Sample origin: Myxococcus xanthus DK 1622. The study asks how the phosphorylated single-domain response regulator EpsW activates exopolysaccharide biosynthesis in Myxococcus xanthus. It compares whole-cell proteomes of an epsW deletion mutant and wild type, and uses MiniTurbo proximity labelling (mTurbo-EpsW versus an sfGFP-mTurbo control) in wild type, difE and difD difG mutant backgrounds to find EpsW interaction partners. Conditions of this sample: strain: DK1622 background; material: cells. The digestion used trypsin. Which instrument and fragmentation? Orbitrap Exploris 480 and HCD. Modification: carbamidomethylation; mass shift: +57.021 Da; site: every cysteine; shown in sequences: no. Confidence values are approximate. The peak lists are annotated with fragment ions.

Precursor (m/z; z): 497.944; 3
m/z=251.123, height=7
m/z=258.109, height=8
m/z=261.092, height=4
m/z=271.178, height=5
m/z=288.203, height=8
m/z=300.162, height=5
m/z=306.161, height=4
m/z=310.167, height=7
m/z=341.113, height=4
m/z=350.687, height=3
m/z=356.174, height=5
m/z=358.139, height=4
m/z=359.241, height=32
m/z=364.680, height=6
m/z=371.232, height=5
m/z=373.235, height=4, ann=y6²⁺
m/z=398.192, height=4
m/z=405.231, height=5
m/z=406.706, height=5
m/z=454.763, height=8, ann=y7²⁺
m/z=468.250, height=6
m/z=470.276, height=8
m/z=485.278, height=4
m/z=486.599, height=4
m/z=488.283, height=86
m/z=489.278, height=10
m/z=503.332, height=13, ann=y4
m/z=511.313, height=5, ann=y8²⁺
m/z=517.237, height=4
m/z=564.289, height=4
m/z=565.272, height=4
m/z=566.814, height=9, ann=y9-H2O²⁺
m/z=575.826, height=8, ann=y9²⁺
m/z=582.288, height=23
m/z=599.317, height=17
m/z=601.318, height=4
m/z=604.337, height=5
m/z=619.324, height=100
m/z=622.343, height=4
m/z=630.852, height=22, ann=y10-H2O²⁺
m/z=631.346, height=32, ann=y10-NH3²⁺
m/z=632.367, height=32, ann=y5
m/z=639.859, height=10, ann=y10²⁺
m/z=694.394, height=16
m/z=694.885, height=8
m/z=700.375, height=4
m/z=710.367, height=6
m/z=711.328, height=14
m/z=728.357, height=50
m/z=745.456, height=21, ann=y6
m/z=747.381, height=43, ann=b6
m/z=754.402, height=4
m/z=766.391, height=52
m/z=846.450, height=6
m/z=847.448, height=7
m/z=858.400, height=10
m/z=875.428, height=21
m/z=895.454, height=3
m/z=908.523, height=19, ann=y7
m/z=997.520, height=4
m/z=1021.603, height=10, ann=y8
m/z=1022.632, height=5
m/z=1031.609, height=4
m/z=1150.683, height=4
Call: NVQELYLESLRK, probability 99%
Bond coverage: 7 of 11
Protein match: Glycine--tRNA ligase alpha subunit (glyQ, Q1D7S0)
Residues: 87-98
Taxon: Myxococcus xanthus
Observed mass: 1490.810 Da
Order not shown by the fragments: N1-V2, S9-K12
Likely also present: KLENNEFMEALR/3 at m/z 498.58, with y2 288.203, y3 359.241, b3 371.232, y4 488.283, b5 599.317, y5 619.324, b6 728.357, y6 766.391, b7 875.428